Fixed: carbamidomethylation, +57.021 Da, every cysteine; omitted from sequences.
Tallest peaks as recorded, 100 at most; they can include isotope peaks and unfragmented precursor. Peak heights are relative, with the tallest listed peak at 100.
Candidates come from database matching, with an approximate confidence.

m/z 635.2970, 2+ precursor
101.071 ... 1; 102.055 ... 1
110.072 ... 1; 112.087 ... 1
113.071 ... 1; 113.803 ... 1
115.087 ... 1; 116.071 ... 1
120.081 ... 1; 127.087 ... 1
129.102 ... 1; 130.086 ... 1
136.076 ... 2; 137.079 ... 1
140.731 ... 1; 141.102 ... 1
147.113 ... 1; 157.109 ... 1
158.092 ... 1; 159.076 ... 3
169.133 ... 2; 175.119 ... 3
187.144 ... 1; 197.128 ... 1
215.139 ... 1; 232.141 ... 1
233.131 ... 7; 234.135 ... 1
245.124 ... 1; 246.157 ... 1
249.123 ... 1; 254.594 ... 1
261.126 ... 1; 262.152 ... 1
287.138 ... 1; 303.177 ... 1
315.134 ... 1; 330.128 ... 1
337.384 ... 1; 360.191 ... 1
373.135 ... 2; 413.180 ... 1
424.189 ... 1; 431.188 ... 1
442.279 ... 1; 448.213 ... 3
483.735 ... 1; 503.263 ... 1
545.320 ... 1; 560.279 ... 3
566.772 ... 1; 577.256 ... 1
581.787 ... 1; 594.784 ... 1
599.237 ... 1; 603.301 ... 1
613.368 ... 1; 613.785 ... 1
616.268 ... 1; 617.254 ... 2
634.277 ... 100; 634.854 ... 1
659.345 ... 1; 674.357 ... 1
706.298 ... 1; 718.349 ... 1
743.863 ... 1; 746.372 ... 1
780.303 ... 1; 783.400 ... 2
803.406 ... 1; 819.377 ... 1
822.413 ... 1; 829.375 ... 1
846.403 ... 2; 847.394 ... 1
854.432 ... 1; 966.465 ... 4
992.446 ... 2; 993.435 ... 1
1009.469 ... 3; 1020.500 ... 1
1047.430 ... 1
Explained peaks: immonium E (102.055); immonium R-NH3 (112.087); immonium Y (136.076); immonium Y 13C (137.079); y1-H2O (157.109); y1-NH3 (158.092); y1 (175.119); b2-CH4SO (197.128); y2 (232.141); a2 (233.131); a2 13C (234.135); b2 (261.126); y3 (303.177); b3-CH4SO (360.191); internal GDEA (373.135); b3 (424.189); y5 (545.320); parent-CH4SO^2 (603.301); y6 (674.357); y8-NH3 (829.375); y8 (846.403); y9-NH3 (992.446); y9 (1009.469)
Leading candidate: M[Oxidation]IYGDEAK[Carbamyl]AGR (confidence 85%)
Modified residues: oxidation on M1 and carbamylation on K8
Error: -2.0 ppm
Source protein: Phosphoenolpyruvate synthase (ppsA, Q02KR1)
Position in protein: 262-272
Observed mass: 1268.579 Da

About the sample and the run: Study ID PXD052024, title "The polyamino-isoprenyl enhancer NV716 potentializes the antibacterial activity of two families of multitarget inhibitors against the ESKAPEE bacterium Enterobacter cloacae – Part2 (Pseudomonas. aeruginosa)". The origin of the sample is Pseudomonas aeruginosa BWHPSA046. Sample conditions: strain: PAO1; material: total cell lysate; extract: streptavidin enrichment of desthiobiotin-clicked proteins. Digest: trypsin. Run on Q Exactive Plus. Fragment m/z values are singly charged equivalents where a charge could be assigned, and as recorded otherwise.